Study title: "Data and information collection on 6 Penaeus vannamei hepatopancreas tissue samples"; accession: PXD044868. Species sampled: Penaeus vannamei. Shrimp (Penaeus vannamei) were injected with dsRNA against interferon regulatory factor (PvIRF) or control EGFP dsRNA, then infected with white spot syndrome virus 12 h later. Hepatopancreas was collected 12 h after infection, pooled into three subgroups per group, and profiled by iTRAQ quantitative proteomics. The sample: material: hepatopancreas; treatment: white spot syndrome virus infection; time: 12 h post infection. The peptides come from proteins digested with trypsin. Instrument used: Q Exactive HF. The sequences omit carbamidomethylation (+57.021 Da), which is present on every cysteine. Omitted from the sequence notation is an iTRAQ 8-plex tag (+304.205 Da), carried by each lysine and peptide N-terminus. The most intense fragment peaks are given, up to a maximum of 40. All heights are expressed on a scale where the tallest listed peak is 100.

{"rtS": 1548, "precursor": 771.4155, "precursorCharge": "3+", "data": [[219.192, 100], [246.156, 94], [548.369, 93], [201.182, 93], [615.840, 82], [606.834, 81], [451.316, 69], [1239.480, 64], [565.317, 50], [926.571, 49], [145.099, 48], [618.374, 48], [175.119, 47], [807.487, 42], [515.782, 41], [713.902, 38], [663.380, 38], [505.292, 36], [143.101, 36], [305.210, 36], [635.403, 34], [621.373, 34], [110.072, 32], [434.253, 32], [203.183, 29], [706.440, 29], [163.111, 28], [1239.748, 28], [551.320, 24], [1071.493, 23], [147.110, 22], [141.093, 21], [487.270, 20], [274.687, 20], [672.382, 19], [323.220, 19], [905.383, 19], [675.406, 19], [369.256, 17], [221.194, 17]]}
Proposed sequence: KIEFDHTTAHYDAR (good, 90%)
Calculated mass: 2311.2171 Da; Matched intensity: 17%; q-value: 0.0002; Measured neutral mass: 2311.225 Da
Interpreted peaks: imm. H at 110.072, y1 at 175.119, y2 at 246.156, intact tag at 305.210, b1++ at 369.256, b5++ at 621.373, y9 at 1071.493